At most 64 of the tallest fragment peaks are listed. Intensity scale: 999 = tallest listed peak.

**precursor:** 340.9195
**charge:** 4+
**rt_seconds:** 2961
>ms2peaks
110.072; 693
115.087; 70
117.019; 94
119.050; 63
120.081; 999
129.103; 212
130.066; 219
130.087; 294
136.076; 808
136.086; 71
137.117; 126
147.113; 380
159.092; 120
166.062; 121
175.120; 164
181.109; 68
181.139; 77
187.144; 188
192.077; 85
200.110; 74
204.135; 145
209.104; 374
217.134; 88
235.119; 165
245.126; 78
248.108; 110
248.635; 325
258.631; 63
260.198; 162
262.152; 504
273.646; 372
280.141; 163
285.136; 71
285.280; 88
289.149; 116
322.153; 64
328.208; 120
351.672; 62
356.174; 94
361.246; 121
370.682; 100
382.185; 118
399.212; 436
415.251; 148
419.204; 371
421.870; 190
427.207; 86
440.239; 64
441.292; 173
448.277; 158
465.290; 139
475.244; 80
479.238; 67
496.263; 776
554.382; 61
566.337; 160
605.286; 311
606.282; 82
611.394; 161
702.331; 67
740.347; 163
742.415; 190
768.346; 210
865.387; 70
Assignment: PFRDWYPHSR
Probability: 99%
Not ruled out: n/a
Modified residues: none | Theoretical neutral mass: 1359.6473 Da | Precursor error: +1.2 ppm | Matched intensity: 53% | Backbone bonds with an ion: 8 of 9 | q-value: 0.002 | Protein match: Heat shock protein beta-1 (HSPB1, P04792) | Taxon: Homo sapiens | Precursor neutral mass: 1359.649 Da | Order taken from the database: R3-D4
Labelled peaks: 120.081 [F immonium]; 136.076 [Y immonium]; 496.263 [y(4)+]; 110.072 [H immonium]; 262.152 [y(2)+]; 399.212 [y(3)+]; 419.204 [int FRD]; 248.635 [y(4)++]; 605.286 [int FRDW]; 421.870 [y(9)+++]; 235.119 [int PH]; 175.120 [y(1)+]; 159.092 [W immonium]; 382.185 [y(3)-NH3+]; 217.134 [a(2)+]; 245.126 [b(2)+]; 200.110 [y(3)++]; 865.387 [b(6)+]; 702.331 [b(5)+]; 479.238 [y(4)-NH3+]; 322.153 [int PHS]; 258.631 [b(4)++]; 351.672 [b(5)++]

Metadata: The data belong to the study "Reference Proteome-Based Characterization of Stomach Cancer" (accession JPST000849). Organism: Homo sapiens. Recorded for this sample: strain: SNU-1; material: cells; health: stomach cancer; fraction: fraction 7. enzyme=trypsin. Note that the data were acquired on Q Exactive with HCD fragmentation.